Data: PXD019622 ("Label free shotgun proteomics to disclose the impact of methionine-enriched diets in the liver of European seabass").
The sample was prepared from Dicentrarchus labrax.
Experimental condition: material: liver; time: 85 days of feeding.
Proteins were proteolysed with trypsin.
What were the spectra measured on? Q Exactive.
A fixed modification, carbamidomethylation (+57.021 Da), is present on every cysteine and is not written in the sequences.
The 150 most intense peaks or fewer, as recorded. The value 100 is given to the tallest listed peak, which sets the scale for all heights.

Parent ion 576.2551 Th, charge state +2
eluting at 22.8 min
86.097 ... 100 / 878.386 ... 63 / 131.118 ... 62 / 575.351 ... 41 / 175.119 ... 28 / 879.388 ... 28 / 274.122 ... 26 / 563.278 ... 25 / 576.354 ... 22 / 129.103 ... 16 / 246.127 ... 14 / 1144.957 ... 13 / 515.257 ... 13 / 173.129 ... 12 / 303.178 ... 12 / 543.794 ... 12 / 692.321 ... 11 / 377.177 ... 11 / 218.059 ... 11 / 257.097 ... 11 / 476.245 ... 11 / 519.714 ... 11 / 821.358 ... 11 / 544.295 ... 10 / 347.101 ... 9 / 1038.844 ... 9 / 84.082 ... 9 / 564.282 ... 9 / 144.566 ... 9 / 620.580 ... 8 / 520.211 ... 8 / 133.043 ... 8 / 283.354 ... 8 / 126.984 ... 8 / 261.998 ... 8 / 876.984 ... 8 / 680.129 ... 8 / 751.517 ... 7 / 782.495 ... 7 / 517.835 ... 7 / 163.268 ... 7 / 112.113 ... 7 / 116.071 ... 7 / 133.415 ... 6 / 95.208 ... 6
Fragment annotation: 175.119 y1, 377.177 y3, 476.245 y4, 563.278 y5, 692.321 y6, 821.358 y7, 878.386 y8, 519.714 y9 2+, 274.122 b2, 246.127 a2, 218.059 CG internal, 347.101 CGE internal, 86.097 Imm-L/I, 133.043 Imm-C(cam), 520.211 y9 2+ isotope, 564.282 y5 isotope, 879.388 y8 isotope
Match: LCGEESVSDR
Conf.: very high, 99%
Close rivals: n/a
Molecular formula: C44H74N14O20S | Precursor mass error: +2.8 ppm | Backbone bonds with an ion: 8 of 9 | Order not shown by the fragments: S8-D9